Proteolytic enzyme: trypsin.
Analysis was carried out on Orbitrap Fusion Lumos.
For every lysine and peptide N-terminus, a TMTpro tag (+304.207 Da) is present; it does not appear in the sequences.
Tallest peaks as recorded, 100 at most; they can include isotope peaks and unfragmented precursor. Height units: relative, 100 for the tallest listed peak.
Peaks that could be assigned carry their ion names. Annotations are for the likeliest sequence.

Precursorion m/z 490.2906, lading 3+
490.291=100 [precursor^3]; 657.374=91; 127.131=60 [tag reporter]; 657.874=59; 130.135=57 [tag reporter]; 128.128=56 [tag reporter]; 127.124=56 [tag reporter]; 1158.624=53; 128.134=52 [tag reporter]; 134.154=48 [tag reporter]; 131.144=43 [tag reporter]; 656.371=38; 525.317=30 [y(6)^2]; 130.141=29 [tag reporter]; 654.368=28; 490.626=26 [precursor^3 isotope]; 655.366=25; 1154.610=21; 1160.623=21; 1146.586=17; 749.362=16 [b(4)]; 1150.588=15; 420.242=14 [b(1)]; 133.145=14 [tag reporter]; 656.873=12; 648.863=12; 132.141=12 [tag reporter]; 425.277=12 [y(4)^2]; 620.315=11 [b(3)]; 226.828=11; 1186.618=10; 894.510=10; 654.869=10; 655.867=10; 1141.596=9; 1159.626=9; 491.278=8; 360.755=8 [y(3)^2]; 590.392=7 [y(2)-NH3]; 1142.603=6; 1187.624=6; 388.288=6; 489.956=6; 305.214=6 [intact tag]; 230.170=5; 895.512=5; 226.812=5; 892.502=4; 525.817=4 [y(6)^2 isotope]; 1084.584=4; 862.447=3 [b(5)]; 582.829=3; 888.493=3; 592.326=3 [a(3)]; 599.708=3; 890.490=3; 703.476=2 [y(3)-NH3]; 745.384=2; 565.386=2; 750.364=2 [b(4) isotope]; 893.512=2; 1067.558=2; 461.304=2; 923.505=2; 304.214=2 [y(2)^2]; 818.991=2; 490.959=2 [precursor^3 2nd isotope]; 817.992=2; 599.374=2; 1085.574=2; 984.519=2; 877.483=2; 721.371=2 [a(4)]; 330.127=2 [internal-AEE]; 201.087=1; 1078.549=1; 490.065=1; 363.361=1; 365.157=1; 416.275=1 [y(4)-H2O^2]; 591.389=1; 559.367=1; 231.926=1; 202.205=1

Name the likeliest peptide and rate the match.
1. DAEELKR - 0.85

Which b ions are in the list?
b1, b3, b4 and b5.